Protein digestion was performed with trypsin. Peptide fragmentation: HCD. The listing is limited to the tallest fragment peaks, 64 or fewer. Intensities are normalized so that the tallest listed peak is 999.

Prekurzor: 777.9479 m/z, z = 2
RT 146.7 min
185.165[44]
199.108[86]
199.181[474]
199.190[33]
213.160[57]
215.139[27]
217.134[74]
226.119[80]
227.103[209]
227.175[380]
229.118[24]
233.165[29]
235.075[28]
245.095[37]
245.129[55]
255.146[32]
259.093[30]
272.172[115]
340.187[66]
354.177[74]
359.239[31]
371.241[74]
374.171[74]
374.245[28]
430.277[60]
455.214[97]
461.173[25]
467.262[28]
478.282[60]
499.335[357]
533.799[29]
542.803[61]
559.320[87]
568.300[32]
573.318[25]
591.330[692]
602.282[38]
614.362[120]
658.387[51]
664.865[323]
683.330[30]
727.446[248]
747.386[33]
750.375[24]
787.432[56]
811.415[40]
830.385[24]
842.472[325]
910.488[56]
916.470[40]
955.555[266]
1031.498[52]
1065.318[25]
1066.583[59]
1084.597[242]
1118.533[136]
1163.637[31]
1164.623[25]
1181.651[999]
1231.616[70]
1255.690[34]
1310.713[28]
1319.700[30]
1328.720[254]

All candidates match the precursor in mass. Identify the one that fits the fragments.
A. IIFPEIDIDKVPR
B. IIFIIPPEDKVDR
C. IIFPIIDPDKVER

Answer: A
b and y ions matched to peaks: 16 for A, 6 for B and 8 for C.

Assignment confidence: almost certain
Explained peaks:
* 272.172 = y2
* 371.241 = y3
* 499.335 = y4
* 614.362 = y5
* 727.446 = y6
* 842.472 = y7
* 955.555 = y8
* 478.282 = y8++
* 1084.597 = y9
* 542.803 = y9++
* 1181.651 = y10
* 591.330 = y10++
* 1328.720 = y11
* 664.865 = y11++
* 227.175 = b2
* 374.245 = b3
* 255.146 = y2-NH3
* 1066.583 = y9-H2O
* 533.799 = y9-H2O++
* 1163.637 = y10-H2O
* 1164.623 = y10-NH3
* 1310.713 = y11-H2O
* 199.181 = a2
* 199.108 = PE-CO internal
* 217.134 = FP-CO internal
* 227.103 = PE internal
* 229.118 = ID internal
* 245.129 = FP internal
* 340.187 = PEI internal
* 374.171 = FPE internal
* 455.214 = PEID internal
* 568.300 = PEIDI internal
* 683.330 = PEIDID internal